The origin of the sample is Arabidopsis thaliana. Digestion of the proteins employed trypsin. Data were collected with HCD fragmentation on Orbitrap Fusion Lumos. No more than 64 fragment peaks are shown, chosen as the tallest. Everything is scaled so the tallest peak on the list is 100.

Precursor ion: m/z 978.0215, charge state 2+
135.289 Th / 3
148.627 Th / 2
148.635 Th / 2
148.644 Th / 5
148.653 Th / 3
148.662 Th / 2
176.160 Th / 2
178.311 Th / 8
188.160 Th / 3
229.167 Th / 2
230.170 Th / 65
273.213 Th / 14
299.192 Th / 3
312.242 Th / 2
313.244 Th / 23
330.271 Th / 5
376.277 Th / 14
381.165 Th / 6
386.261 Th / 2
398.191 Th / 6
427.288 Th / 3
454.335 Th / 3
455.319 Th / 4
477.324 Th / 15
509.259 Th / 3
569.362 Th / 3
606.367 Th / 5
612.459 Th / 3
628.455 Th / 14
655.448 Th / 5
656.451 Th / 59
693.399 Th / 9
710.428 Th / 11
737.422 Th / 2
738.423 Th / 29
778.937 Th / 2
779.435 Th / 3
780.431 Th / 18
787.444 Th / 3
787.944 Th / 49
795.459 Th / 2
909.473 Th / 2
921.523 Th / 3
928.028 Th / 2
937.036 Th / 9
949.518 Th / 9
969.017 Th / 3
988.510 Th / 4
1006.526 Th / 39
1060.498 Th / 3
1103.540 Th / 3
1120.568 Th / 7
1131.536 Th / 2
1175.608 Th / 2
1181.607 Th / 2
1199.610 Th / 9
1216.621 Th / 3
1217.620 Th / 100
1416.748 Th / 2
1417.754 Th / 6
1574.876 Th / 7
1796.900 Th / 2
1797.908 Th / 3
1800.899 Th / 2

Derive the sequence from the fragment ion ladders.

The neutral mass is 1954.028 Da for the 2+ precursor at m/z 978.0215.

y ions: C-terminus first, starting mass water plus a proton (19.018):
y1 376.277: +357.259 = K(+229.16)
y2 477.324: +101.047 = T
y3 606.367: +129.043 = E
y4 693.399: +87.032 = S
y5 780.431: +87.032 = S
y6 909.473: +129.042 = E
y7 1006.526: +97.053 = P
y8 1120.568: +114.042 = N
y9 1217.620: +97.052 = P
y10 1574.876: +357.256 = K(+229.16)
Remaining mass between the last y ion and MH+: 380.16 = C(+47.98) with the terminal +229.16

In the b series, reading runs from the N-terminus and begins at a proton (1.007):
b1 381.165: +380.158 = C(+47.98) with the terminal +229.16
b2 738.423: +357.258 = K(+229.16)
b4 949.518: +211.095 = a gap that fits N + P (order open)
b6 1175.608: +226.090 = a gap that fits E + P (order open)

The peptide comes out as [TMT6plex]-C[Trioxidation]K[TMT6plex]PNPESSETK[TMT6plex], calculated mass 1954.029 Da.

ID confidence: 90%
Ion assignments: 230.170 -> whole tag, 376.277 -> y1, 381.165 -> b1, 455.319 -> int. K[TMT6plex]P, 477.324 -> y2, 569.362 -> int. K[TMT6plex]PN, 606.367 -> y3, 693.399 -> y4, 710.428 -> a2, 738.423 -> b2, 778.937 -> y10-H2O++, 779.435 -> y10-NH3++, 780.431 -> y5, 787.944 -> y10++, 909.473 -> y6, 921.523 -> a4, 949.518 -> b4, 969.017 -> parent-H2O++, 988.510 -> y7-H2O, 1006.526 -> y7, 1103.540 -> y8-NH3, 1120.568 -> y8, 1175.608 -> b6, 1199.610 -> y9-H2O, 1217.620 -> y9, 1574.876 -> y10